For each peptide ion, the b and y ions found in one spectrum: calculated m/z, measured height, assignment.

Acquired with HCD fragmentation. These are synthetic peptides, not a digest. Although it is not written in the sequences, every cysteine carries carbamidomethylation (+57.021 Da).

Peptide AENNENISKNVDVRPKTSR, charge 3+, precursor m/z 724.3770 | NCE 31
[175.119 43] (y1)
[201.087 102] (b2)
[315.130 33] (b3)
[372.727 16] (y6 2+)
[422.262 1000] (y7 2+)
[429.173 25] (b4)
[479.775 40] (y8 2+)
[529.309 21] (y9 2+)
[558.215 44] (b5)
[586.331 100] (y10 2+)
[588.346 72] (y5)
[650.378 55] (y11 2+)
[672.258 14] (b6)
[693.894 350] (y12 2+)
[750.436 163] (y13 2+)
[785.342 24] (b7)
[807.458 267] (y14 2+)
[843.516 79] (y7)
[871.979 133] (y15 2+)
[929.000 83] (y16 2+)
[986.022 101] (y17 2+)
[1114.512 9] (b10)
[1328.608 88] (b12)

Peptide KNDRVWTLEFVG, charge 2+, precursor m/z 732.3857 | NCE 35
[175.108 258] (y2)
[358.172 166] (b3)
[450.738 239] (b7 2+)
[507.280 316] (b8 2+)
[571.801 903] (b9 2+)
[645.336 323] (b10 2+)
[799.421 235] (b6)
[900.469 312] (b7)
[1013.553 210] (b8)
[1142.595 1000] (b9)
[1289.664 210] (b10)

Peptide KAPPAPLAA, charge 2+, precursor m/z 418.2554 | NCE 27
[161.092 430] (y2)
[200.139 48] (b2)
[233.145 10] (b5 2+)
[274.176 17] (y3)
[281.671 810] (b6 2+)
[297.192 18] (b3)
[338.213 125] (b7 2+)
[371.229 145] (y4)
[373.732 67] (b8 2+)
[394.245 8] (b4)
[442.266 16] (y5)
[465.282 1000] (b5)
[539.319 28] (y6)
[562.335 38] (b6)
[636.372 136] (y7)
[675.419 817] (b7)
[746.456 154] (b8)

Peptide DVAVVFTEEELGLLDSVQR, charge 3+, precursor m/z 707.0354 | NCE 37
[175.119 300] (y1)
[215.103 787] (b2)
[286.140 1000] (b3)
[303.178 112] (y2)
[385.208 420] (b4)
[402.246 86] (y3)
[484.277 128] (b5)
[489.278 771] (y4)
[604.305 751] (y5)
[717.389 710] (y6)
[830.473 228] (y7)
[887.495 999] (y8)
[1000.579 264] (y9)
[1129.621 143] (y10)
[1258.664 107] (y11)
[1387.706 80] (y12)

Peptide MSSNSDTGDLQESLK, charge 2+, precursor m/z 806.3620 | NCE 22
[147.113 241] (y1)
[219.080 290] (b2)
[260.197 95] (y2)
[306.112 40] (b3)
[347.229 354] (y3)
[420.155 257] (b4)
[476.271 366] (y4)
[507.187 223] (b5)
[596.788 25] (y11 2+)
[604.330 346] (y5)
[622.214 407] (b6)
[653.810 169] (y12 2+)
[697.326 1000] (y13 2+)
[717.414 289] (y6)
[723.261 186] (b7)
[740.842 623] (y14 2+)
[832.441 229] (y7)
[889.463 884] (y8)
[895.310 162] (b9)
[990.510 867] (y9)
[1008.394 85] (b10)
[1105.537 805] (y10)
[1136.452 94] (b11)
[1192.569 740] (y11)
[1265.495 122] (b12)
[1306.612 295] (y12)
[1352.527 41] (b13)
[1393.644 285] (y13)
[1465.611 92] (b14)
[1480.676 103] (y14)

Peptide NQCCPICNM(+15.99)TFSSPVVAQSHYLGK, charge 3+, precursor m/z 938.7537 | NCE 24
[147.113 135] (y1)
[204.134 134] (y2)
[243.109 652] (b2)
[317.218 148] (y3)
[403.139 438] (b3)
[480.282 73] (y4)
[501.772 128] (y9 2+)
[563.170 327] (b4)
[599.833 531] (y11 2+)
[643.349 207] (y12 2+)
[686.865 135] (y13 2+)
[704.373 205] (y6)
[773.307 219] (b6)
[832.431 124] (y7)
[903.468 365] (y8)
[941.462 133] (y17 2+)
[1002.537 187] (y9)
[1021.477 230] (y18 2+)
[1126.546 1000] (y20 2+)
[1198.658 510] (y11)
[1206.561 280] (y21 2+)
[1249.521 244] (b21 2+)
[1285.690 186] (y12)
[1286.576 266] (y22 2+)
[1372.722 163] (y13)
[1519.790 78] (y14)

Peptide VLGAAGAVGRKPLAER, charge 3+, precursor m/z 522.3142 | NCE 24
[175.119 5] (y1)
[213.160 129] (b2)
[270.181 20] (b3)
[293.171 4] (y5 2+)
[341.218 16] (b4)
[412.255 11] (b5)
[463.780 9] (y8 2+)
[490.804 5] (b11 2+)
[513.314 9] (y9 2+)
[540.314 3] (b7)
[548.833 10] (y10 2+)
[577.344 99] (y11 2+)
[585.336 9] (y5)
[612.862 113] (y12 2+)
[648.381 40] (y13 2+)
[676.891 1000] (y14 2+)
[695.912 3] (b15 2+)
[733.434 112] (y15 2+)
[980.600 2] (b11)

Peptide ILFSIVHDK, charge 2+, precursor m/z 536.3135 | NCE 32
[147.113 24] (y1)
[227.175 507] (b2)
[262.140 67] (y2)
[306.179 6] (y5 2+)
[349.695 10] (y6 2+)
[374.244 25] (b3)
[399.199 321] (y3)
[423.229 173] (y7 2+)
[461.276 18] (b4)
[479.771 92] (y8 2+)
[498.267 175] (y4)
[574.360 3] (b5)
[611.351 107] (y5)
[673.428 2] (b6)
[698.383 393] (y6)
[810.487 3] (b7)
[845.452 1000] (y7)
[925.514 5] (b8)
[958.536 175] (y8)

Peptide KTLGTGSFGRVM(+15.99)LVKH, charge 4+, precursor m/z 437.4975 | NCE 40
[156.077 1000] (y1)
[230.150 20] (b2)
[248.148 9] (y6 3+)
[251.155 9] (b5 2+)
[284.172 56] (y2)
[343.234 18] (b3)
[368.211 9] (y9 3+)
[383.240 20] (y3)
[400.255 52] (b4)
[478.279 75] (y8 2+)
[501.303 9] (b5)
[551.813 28] (y9 2+)
[558.325 28] (b6)
[595.329 9] (y10 2+)
[623.840 9] (y11 2+)
[645.357 14] (b7)

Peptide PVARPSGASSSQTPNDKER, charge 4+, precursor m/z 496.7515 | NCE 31
[175.119 356] (y1)
[197.128 914] (b2)
[268.166 1000] (b3)
[560.948 455] (b17 3+)
[563.286 622] (b12 2+)
[572.947 982] (y16 3+)
[596.626 380] (y17 3+)
[758.379 112] (y6)
[858.917 59] (y16 2+)
[859.427 71] (y7)

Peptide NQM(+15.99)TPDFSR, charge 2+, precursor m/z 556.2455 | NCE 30
[175.119 71] (y1)
[243.109 419] (b2)
[262.151 103] (y2)
[311.153 85] (y5 2+)
[361.677 15] (y6 2+)
[390.144 136] (b3)
[409.219 269] (y3)
[435.195 20] (y7 2+)
[491.192 57] (b4)
[499.224 47] (y8 2+)
[524.246 136] (y4)
[621.299 1000] (y5)
[722.347 616] (y6)
[869.382 607] (y7)
[997.441 6] (y8)

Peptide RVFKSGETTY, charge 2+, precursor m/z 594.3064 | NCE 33
[182.081 484] (y1)
[256.177 140] (b2)
[283.129 875] (y2)
[338.200 49] (b6 2+)
[384.177 79] (y3)
[402.722 206] (b7 2+)
[403.245 485] (b3)
[453.246 419] (b8 2+)
[503.769 457] (b9 2+)
[531.340 503] (b4)
[618.372 101] (b5)
[675.394 200] (b6)
[785.368 43] (y7)
[804.436 1000] (b7)
[905.484 394] (b8)
[1006.532 117] (b9)